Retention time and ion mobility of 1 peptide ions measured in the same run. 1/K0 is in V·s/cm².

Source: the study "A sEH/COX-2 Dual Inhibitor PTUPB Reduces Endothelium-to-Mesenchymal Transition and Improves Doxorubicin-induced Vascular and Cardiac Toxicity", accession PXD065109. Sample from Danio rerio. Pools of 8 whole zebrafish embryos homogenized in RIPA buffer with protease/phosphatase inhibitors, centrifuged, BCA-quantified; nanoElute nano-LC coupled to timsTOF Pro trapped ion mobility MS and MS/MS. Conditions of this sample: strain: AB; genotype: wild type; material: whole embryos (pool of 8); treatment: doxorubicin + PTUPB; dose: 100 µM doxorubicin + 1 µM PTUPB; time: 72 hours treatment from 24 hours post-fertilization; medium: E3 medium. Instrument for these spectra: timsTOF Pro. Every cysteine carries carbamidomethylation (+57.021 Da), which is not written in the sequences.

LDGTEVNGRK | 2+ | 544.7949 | 18.4 min | 0.824